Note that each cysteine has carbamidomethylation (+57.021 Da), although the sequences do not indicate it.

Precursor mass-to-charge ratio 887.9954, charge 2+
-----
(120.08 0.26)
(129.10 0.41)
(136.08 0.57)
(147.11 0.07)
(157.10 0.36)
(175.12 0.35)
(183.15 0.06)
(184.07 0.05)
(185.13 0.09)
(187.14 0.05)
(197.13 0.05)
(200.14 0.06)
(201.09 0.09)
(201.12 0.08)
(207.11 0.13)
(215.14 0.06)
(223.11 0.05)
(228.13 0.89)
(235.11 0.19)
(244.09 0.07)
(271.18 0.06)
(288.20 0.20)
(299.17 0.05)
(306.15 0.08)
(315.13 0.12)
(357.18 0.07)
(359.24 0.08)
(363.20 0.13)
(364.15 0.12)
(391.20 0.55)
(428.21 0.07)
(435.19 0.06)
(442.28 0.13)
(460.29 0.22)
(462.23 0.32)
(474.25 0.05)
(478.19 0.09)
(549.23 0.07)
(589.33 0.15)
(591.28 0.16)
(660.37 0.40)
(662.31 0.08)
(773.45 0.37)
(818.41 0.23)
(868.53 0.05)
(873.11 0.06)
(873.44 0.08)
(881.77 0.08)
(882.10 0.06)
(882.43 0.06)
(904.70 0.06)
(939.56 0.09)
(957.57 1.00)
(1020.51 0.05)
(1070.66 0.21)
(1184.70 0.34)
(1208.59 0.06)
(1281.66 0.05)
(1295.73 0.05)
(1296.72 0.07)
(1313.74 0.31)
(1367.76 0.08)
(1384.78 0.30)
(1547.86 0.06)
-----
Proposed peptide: (carb)-LAYAENIALLAETALR 0.99
Modifications: carbamylation on the N-terminus
Elemental formula: C79H131N21O25
Theoretical neutral mass: 1773.9625 Da
Mass error: +7.7 ppm
From protein: Phosphoinositide 3-kinase regulatory subunit 4 (PIK3R4, Q99570)
Protein's organism: Homo sapiens
Observed mass: 1773.976 Da
Matched peaks:
a1	129.10
Imm-Y	136.08
b1	157.10
y1	175.12
int(IA)	185.13
a2	200.14
int(AE)	201.09
int(AY-CO)	207.11
b2	228.13
int(AY)	235.11
int(EN)	244.09
y2-NH3	271.18
y2	288.20
int(NIA)	299.17
int(AYA)	306.15
int(AEN)	315.13
int(ENI)	357.18
y3	359.24
a3	363.20
int(YAE)	364.15
b3	391.20
int(AENI)	428.21
int(AYAE)	435.19
y4-H2O	442.28
y4	460.29
b4	462.23
int(YAEN)	478.19
y5	589.33
b5	591.28
y6	660.37
y7	773.45
b7	818.41
y8-H2O	868.53
y9-H2O	939.56
y9	957.57
y10	1070.66
y11	1184.70
y12-H2O	1295.73
y12-NH3	1296.72
y12	1313.74
y13-NH3	1367.76
y13	1384.78
y14	1547.86

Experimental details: Source species: Homo sapiens. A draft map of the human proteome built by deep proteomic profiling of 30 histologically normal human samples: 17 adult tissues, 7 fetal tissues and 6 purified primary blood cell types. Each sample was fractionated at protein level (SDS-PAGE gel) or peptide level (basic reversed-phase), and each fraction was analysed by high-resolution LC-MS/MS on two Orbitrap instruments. Sample conditions: clinical group: histologically normal; time: adult; material: natural killer cells; extract: basic reversed-phase peptide fractionation; method: basic reversed-phase fractionation, LTQ Orbitrap Elite; fraction: 14. The digestion used trypsin. The fragments were produced by HCD.